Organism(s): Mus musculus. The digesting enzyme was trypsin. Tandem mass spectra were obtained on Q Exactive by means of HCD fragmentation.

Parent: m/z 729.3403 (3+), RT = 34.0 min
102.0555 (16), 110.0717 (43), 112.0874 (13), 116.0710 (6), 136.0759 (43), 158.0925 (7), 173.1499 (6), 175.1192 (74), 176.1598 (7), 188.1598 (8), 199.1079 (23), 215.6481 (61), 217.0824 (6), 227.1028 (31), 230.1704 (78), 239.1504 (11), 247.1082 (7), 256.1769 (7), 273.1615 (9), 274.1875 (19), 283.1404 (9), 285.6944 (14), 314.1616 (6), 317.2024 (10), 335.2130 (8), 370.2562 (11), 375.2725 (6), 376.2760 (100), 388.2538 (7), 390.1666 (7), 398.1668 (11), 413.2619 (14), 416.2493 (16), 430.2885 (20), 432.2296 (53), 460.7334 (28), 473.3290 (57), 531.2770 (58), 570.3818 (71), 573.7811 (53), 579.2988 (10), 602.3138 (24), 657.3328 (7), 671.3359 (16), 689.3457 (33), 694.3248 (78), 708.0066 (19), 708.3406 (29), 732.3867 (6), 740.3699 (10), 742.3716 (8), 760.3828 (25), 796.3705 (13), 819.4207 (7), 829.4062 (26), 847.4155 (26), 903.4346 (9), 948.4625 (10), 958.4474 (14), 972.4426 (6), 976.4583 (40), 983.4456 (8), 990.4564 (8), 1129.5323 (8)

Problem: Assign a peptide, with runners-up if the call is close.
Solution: {"(tmt)-WDASASEPEYM(ox)EDVRR": "very strong"}

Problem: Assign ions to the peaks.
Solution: 102.06 = imm E; 112.09 = imm R-NH3; 136.08 = imm Y; 158.09 = y1-NH3; 175.12 = y1; 215.65 = y3^2; 230.17 = intact tag; 273.16 = y4^2; 388.25 = a1; 390.17 = internal PEY; 413.26 = y3-NH3; 416.25 = b1; 430.29 = y3; 531.28 = b2; 602.31 = b3; 657.33 = y5-NH3; 671.34 = b4-H2O; 689.35 = b4; 708.01 = precursor-CH4SO^3; 708.34 = precursor-CH4SO^3+i; 732.39 = a5; 742.37 = b5-H2O; 760.38 = b5; 819.42 = a6; 829.41 = b6-H2O; 847.42 = b6; 948.46 = a7; 958.45 = b7-H2O; 976.46 = b7

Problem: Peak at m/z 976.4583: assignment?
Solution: m/z 976.4583 = b7; the first 7 residues (WDASASE), charge 1+.

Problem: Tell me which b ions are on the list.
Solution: b1, b2, b3, b4, b5, b6 and b7.

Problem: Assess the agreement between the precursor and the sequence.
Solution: The calculated m/z comes out at 729.3389, for an error of +1.9 ppm.

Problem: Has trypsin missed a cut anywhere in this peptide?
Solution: Yes: after R15 (1 in all).